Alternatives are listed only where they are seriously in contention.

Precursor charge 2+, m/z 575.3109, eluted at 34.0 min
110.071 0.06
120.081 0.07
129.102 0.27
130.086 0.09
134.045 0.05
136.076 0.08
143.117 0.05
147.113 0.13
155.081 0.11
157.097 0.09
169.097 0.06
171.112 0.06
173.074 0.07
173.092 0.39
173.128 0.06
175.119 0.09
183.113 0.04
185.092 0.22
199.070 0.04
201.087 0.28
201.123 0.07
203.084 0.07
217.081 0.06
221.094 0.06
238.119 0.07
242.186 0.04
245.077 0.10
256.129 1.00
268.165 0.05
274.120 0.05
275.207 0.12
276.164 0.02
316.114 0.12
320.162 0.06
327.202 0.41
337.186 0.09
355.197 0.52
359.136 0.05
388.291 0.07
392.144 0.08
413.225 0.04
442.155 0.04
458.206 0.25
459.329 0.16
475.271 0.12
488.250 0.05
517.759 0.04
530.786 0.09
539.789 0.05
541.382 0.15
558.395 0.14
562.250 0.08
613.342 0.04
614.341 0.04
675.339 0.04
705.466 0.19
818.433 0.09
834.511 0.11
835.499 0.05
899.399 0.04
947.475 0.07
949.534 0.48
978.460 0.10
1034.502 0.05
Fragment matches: y1 +K = 147.113 | y2 +K = 275.207 | y3 +L = 388.291 | y4 +A = 459.329 | y5 +V = 558.395 | y6 +F = 705.466 | y7 +E = 834.511 | y8 +N[+0.9840] = 949.534 | y8^2 = 475.271 | y9^2 +E = 539.789 | b2 +AE = 201.087 | b3 +N[+0.9840] = 316.114 | y1-H2O = 129.102 | y1-NH3 = 130.086 | y9-H2O^2 = 530.786 | a2 = 173.092 | internal-N[+0.9840]EF = 392.144 | F immonium = 120.081
Top candidate: AEN[+0.9840]EFVALKK (confidence 99%)
PTMs: deamidation on N3
Chemical formula: C52H84N12O17
Calculated mass: 1148.6077 Da
Error: -0.4 ppm
Matched intensity: 37%
Cleavages seen: 9 of 9
Precursor neutral mass: 1148.607 Da

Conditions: The analysed material came from Homo sapiens. MS/MS fragmentation: HCD.